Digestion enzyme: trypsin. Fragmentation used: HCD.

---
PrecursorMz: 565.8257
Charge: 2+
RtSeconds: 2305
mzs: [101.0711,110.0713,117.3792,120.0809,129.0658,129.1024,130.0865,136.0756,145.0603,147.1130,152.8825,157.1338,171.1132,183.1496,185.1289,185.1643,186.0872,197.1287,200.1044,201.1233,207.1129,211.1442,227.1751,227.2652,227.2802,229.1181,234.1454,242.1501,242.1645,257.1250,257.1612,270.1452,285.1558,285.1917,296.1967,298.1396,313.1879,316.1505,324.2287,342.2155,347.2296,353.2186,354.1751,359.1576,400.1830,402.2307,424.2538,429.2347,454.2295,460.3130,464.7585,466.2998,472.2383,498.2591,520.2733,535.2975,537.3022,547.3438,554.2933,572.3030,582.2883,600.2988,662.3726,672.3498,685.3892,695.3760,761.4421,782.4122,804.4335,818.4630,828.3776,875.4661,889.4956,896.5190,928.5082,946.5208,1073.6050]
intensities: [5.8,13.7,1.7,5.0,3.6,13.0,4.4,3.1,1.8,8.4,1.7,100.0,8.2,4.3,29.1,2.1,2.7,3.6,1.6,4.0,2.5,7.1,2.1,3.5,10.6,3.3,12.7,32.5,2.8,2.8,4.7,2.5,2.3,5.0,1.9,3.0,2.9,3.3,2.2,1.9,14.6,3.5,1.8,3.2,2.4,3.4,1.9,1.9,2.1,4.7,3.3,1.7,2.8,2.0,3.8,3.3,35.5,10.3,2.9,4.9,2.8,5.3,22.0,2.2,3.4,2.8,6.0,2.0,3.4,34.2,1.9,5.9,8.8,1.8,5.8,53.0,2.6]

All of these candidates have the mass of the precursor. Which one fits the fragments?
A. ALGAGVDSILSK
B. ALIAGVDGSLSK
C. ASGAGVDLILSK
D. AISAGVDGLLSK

A, peptide ALGAGVDSILSK. The matched b and y ions number 13 for A, 5 for B, 4 for C and 6 for D.

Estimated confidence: 99%
Fragment ions: {"int. GA-CO": 101.0711, "int. GA": 129.0658, "y1-H2O": 129.1024, "y1-NH3": 130.0865, "y1": 147.1130, "a2": 157.1338, "int. LG": 171.1132, "b2": 185.1289, "int. GAG": 186.0872, "int. SI": 201.1233, "int. IL": 227.1751, "y2": 234.1454, "b3": 242.1501, "int. GAGV": 285.1558, "a4": 285.1917, "int. DSI-H2O": 298.1396, "b4": 313.1879, "int. DSI": 316.1505, "y3": 347.2296, "int. GVDS": 359.1576, "int. DSIL": 429.2347, "y4": 460.3130, "y10-H2O^2": 464.7585, "y5": 547.3438, "y6": 662.3726, "y7": 761.4421, "y8": 818.4630, "y9": 889.4956, "y10-H2O": 928.5082, "y10": 946.5208}